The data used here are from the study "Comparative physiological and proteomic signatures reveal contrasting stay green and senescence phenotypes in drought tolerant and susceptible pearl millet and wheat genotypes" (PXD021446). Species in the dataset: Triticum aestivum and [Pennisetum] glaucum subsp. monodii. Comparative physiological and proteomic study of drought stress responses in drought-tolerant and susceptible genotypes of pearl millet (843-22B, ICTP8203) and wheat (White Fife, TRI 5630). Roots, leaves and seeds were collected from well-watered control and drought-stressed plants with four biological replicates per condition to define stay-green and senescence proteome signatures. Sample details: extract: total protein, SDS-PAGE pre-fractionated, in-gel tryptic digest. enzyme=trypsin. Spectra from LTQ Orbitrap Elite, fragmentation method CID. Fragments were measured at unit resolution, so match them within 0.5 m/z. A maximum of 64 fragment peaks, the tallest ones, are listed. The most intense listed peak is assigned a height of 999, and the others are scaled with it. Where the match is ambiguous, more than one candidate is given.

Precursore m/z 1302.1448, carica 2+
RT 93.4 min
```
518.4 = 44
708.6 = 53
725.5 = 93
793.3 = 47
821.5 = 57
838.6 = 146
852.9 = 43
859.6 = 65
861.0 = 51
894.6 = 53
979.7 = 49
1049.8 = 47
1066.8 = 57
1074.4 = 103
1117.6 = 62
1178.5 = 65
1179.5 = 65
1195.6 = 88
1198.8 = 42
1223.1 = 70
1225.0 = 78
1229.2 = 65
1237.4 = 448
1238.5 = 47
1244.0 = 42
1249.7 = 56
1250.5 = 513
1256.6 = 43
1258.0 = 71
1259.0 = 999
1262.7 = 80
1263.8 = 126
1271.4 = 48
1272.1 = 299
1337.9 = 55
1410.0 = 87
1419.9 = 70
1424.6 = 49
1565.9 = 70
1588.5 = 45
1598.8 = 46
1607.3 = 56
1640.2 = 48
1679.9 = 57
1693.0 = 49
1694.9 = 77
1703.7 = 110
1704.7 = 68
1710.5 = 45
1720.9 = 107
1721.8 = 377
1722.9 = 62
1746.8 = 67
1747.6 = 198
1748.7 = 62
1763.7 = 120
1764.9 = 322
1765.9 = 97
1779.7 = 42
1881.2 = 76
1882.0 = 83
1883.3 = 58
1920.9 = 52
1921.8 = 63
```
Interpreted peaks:
894.6,y8
1195.6,y11 +ETA
1565.9,y14 +QEL
1694.9,y15 +E
518.4,b5
1178.5,y11-NH3
1419.9,y13-H2O
1693.0,b15-NH3
Suggested sequence: LAYVALDYEQELETAKSSSSVEK[+43.0058] - 0.30; LAYVALDYEQELETAK[+43.0058]SSSSVEK - 0.05
The fragments leave the site open.